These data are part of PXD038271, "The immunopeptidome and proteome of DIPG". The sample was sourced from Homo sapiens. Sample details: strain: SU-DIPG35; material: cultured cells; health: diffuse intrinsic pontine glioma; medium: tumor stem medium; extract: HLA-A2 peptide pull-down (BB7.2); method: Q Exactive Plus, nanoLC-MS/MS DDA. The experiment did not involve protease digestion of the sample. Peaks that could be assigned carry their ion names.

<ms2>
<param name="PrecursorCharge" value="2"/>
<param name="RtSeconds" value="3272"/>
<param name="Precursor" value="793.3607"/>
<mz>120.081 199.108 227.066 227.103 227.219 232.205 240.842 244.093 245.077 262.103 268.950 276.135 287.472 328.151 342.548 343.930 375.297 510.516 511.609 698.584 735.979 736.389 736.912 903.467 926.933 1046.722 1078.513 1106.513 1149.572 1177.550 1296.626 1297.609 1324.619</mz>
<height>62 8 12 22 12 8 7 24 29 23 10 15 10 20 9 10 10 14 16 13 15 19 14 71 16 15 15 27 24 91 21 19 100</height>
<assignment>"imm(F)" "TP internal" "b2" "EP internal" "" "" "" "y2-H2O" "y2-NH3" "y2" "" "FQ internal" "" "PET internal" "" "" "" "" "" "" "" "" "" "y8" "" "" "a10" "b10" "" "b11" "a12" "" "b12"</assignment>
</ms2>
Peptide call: (-17.03)-QDEPETPRAVAFQD [0.90]
Modified residues: cyclisation to pyroglutamate on the N-terminus | Error: +0.8 ppm | Bonds covered: 5 of 13 | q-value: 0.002 | Protein: Collagen alpha-1(VI) chain (COL6A1, P12109) | Protein positions: 20-33 | Observed mass: 1584.707 Da | Order not shown by the fragments: Q1-D2, E3-T6, P7-V10, Q13-D14